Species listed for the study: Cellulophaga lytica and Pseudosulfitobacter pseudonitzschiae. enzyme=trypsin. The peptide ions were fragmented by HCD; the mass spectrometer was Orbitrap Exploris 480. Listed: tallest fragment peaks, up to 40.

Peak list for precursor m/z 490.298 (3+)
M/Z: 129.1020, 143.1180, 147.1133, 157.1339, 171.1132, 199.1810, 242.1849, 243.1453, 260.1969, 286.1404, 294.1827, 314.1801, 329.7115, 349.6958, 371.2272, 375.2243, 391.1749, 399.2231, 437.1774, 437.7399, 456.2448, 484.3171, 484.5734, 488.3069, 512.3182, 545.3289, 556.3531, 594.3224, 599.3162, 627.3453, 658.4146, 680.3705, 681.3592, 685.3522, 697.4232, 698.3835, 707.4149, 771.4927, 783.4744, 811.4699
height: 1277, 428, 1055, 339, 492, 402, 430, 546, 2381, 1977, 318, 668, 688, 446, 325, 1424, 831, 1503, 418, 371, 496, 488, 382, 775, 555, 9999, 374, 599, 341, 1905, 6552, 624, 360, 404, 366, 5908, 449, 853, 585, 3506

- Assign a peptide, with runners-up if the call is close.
  - NKVGLDALIGIDLK [0.99]

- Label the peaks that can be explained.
  545.3289: y5
658.4146: y6
698.3835: b7
811.4699: b8
260.1969: y2
286.1404: GLD internal
627.3453: b6
399.2231: IGID internal
375.2243: y3
129.1020: y1-H2O
147.1133: y1
771.4927: y7
488.3069: y4
329.7115: y6 2+
314.1801: b6 2+
680.3705: b7-H2O
783.4744: a8
512.3182: b5
243.1453: b2
171.1132: GL internal
349.6958: b7 2+
242.1849: y2-H2O
143.1180: GL-CO internal
681.3592: b7-NH3